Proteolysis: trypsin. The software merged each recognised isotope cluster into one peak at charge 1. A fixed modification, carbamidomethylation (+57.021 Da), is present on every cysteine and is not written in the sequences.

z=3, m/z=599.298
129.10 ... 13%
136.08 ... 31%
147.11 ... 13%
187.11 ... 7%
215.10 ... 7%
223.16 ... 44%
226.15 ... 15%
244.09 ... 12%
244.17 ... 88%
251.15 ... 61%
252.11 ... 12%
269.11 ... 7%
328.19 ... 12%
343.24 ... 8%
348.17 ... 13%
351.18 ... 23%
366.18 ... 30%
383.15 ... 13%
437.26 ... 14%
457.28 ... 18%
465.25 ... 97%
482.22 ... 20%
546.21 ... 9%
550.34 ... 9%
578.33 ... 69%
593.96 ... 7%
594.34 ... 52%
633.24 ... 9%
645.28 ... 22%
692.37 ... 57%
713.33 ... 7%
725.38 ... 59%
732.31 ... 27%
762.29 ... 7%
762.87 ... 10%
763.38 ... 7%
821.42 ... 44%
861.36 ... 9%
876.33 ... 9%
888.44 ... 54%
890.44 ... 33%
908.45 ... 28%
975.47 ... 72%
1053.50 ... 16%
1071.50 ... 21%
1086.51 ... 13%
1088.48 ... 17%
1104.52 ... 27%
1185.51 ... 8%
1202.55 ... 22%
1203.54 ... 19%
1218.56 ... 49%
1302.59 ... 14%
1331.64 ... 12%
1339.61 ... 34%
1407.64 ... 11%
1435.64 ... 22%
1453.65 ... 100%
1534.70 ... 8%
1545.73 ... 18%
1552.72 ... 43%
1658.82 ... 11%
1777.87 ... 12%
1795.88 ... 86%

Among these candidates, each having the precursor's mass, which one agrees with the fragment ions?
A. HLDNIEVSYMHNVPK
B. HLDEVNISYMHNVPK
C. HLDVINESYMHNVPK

Option C, HLDVINESYMHNVPK. Count of matched b and y ions: 19 for A, 19 for B and 25 for C.

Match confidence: 0.99
Assignments:
* 147.11 = y1
* 244.17 = y2
* 343.24 = y3
* 457.28 = y4
* 594.34 = y5
* 725.38 = y6
* 888.44 = y7
* 975.47 = y8
* 1104.52 = y9
* 1218.56 = y10
* 1331.64 = y11
* 1545.73 = y13
* 1658.82 = y14
* 251.15 = b2
* 366.18 = b3
* 465.25 = b4
* 578.33 = b5
* 692.37 = b6
* 821.42 = b7
* 908.45 = b8
* 1071.50 = b9
* 1202.55 = b10
* 1339.61 = b11
* 1453.65 = b12
* 1552.72 = b13
* 129.10 = y1-H2O
* 226.15 = y2-H2O
* 1086.51 = y9-H2O
* 348.17 = b3-H2O
* 890.44 = b8-H2O
* 1053.50 = b9-H2O
* 1435.64 = b12-H2O
* 223.16 = a2
* 550.34 = a5
* 1795.88 = precursor
* 187.11 = internal DV-CO
* 215.10 = internal DV
* 244.09 = internal NE
* 252.11 = internal HN
* 269.11 = internal MH
* 328.19 = internal LDV
* 351.18 = internal HNV
* 383.15 = internal MHN
* 482.22 = internal MHNV
* 546.21 = internal YMHN
* 136.08 = Y immonium